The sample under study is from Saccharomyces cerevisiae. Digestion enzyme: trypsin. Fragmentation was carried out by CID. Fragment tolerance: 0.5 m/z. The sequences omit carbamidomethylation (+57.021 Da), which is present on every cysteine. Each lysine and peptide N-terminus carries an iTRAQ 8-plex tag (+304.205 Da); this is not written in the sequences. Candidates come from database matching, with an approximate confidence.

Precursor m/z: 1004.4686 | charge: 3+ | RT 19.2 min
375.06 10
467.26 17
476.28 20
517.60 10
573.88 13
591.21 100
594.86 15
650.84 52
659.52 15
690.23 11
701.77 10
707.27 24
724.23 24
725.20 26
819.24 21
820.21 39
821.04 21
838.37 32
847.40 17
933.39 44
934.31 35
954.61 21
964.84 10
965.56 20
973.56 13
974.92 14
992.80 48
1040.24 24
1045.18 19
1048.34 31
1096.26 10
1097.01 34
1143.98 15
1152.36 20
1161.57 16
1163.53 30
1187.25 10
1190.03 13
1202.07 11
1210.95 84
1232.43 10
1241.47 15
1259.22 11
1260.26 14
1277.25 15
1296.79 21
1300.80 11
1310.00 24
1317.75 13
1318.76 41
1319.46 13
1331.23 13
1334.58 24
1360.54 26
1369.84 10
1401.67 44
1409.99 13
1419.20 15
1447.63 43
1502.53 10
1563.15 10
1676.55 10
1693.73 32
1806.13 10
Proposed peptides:
- EDGTIINGTIEDDGNDNDEVDTTVR [99%]
Mods: only the fixed ones
Elemental formula: C114[13C]7H195N34[15N]O54
Calculated monoisotopic mass: 3010.3794 Da
Matched intensity: 58%
Bond coverage: 19 of 24
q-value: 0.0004
Source protein: Nucleolar protein NET1 (NET1, P47035)
Protein positions: 581-605
Species: Saccharomyces cerevisiae
Neutral mass: 3010.384 Da
Ion assignments:
375.06 10 y3
467.26 17 ?
476.28 20 y4
517.60 10 ?
573.88 13 ?
591.21 100 y5
594.86 15 ?
650.84 52 ?
659.52 15 ?
690.23 11 y6
701.77 10 ?
707.27 24 b4
724.23 24 ?
725.20 26 y13++
819.24 21 y7
820.21 39 b5
821.04 21 b5 M+1
838.37 32 y15-H2O++
847.40 17 y15++
933.39 44 b6
934.31 35 ?
954.61 21 y17++
964.84 10 ?
965.56 20 ?
973.56 13 ?
974.92 14 ?
992.80 48 ?
1040.24 24 y19++
1045.18 19 ?
1048.34 31 y9
1096.26 10 y20++
1097.01 34 ?
1143.98 15 y21-H2O++
1152.36 20 ?
1161.57 16 b19++
1163.53 30 y10
1187.25 10 ?
1190.03 13 ?
1202.07 11 b20-H2O++
1210.95 84 b20++
1232.43 10 y23++
1241.47 15 ?
1259.22 11 ?
1260.26 14 ?
1277.25 15 y11
1296.79 21 ?
1300.80 11 ?
1310.00 24 b22-H2O++
1317.75 13 ?
1318.76 41 ?
1319.46 13 b22++
1331.23 13 ?
1334.58 24 y12
1360.54 26 b23-H2O++
1369.84 10 b23++
1401.67 44 ?
1409.99 13 b24-H2O++
1419.20 15 b24++
1447.63 43 b11
1502.53 10 ?
1563.15 10 ?
1676.55 10 y15-NH3
1693.73 32 y15
1806.13 10 ?